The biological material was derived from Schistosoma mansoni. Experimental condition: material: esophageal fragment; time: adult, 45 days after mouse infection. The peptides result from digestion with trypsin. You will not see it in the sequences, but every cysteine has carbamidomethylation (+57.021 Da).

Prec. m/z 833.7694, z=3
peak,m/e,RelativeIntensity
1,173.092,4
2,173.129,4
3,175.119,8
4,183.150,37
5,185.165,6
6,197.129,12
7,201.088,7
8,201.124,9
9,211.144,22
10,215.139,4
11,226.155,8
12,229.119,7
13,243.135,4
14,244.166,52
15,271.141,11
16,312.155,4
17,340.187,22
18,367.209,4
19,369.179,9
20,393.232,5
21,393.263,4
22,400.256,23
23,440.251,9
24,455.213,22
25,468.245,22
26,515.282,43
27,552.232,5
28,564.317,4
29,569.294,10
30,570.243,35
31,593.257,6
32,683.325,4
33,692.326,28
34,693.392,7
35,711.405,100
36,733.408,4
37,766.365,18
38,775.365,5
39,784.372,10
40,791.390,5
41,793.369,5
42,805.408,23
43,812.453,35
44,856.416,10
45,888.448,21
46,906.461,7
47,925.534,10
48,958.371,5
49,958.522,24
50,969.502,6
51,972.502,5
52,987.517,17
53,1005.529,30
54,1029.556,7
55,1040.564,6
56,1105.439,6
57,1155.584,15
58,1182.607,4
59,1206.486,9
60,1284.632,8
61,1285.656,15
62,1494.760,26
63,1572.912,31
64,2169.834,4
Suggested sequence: FSKDDVITVPLEDDLTPVN(+0.98)GVPK (0.99)
Modified residues: deamidation on N19 | Formula: C112H179N25O39 | Taxon: Schistosoma mansoni | Observed mass: 2498.286 Da | Residues the ladder does not order: F1-D5, P10-L11, P17-V18, G20-V21, P22-K23
Assigned peaks:
244.166  y2+
400.256  y4+
515.282  y5+
711.405  y7+
812.453  y8+
925.534  y9+
1040.564  y10+
1155.584  y11+
1284.632  y12+
1494.760  y14+
593.257  b5+
692.326  b6+
805.408  b7+
906.461  b8+
1005.529  b9+
226.155  y2-H2O+
569.294  y11-H2O++
888.448  b8-H2O+
987.517  b9-H2O+
173.129  internal TV-CO
183.150  internal PL-CO
197.129  internal VP
201.124  internal TV
211.144  internal PL
215.139  internal IT
229.119  internal DL
243.135  internal LE
312.155  internal PVN(+0.98)
340.187  internal PLE
369.179  internal PVN(+0.98)G
455.213  internal PLED
468.245  internal PVN(+0.98)GV
570.243  internal PLEDD
683.325  internal PLEDDL